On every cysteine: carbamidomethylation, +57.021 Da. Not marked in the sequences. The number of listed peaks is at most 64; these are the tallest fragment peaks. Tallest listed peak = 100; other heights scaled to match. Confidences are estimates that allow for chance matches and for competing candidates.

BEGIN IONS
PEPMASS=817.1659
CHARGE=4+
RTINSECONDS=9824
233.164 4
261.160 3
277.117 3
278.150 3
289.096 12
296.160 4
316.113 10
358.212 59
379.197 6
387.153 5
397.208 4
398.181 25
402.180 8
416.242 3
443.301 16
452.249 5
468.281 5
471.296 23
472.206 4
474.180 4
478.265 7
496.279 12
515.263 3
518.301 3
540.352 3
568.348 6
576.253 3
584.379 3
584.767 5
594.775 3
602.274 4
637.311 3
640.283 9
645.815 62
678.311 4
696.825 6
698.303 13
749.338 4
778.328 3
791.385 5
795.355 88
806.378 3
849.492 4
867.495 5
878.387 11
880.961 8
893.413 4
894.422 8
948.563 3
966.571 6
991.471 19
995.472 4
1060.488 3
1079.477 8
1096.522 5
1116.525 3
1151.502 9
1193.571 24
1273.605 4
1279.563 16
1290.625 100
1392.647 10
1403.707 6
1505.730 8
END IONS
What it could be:
1) AEDASKFELCQLLPLFLPPTTVPPECHR, probability 0.99
PTMs: only the fixed ones; Theoretical neutral mass: 3264.6311 Da; Precursor error: +1.0 ppm; Explained intensity: 85%; Backbone bonds with an ion: 20 of 27; Source protein: Neurochondrin (Ncdn, Q9Z0E0); Location: 232-259; Precursor neutral mass: 3264.634 Da; Order not fixed by the main ion series: A1-D3, P14-F16, P24-E25, C26-R28
Ions assigned:
472.206  y3
698.303  y5
795.355  y6
398.181  y6(2+)
894.422  y7
995.472  y8
1096.522  y9
1193.571  y10
1290.625  y11
645.815  y11(2+)
1403.707  y12
880.961  y15(2+)
316.113  b3
387.153  b4
474.180  b5
602.274  b6
749.338  b7
878.387  b8
991.471  b9
1151.502  b10
576.253  b10(2+)
1279.563  b11
640.283  b11(2+)
1392.647  b12
696.825  b12(2+)
1505.730  b13
778.328  y6-17
1273.605  y11-17
233.164  int LF-28
261.160  int LF
277.117  int FE
278.150  int PPT-18
289.096  int CQ
296.160  int PPT
358.212  int PLF
397.208  int PPTT
402.180  int LCQ
471.296  int LPLF
496.279  int PPTTV
515.263  int LCQL
568.348  int PLFLP

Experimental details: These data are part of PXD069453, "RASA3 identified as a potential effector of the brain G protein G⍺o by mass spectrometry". Sample species: Mus musculus. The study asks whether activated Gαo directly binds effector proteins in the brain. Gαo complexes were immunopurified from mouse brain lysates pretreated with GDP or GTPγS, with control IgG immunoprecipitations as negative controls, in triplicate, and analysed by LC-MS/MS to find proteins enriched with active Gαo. Experimental condition: material: whole brain lysate immunoprecipitate; treatment: anti-Gαo IP, GDP; dose: 100 µM nucleotide; extract: gel plug in-gel tryptic digest. Digestion protease: trypsin. Mass spectrometer: Q Exactive Plus. Fragmentation method: HCD.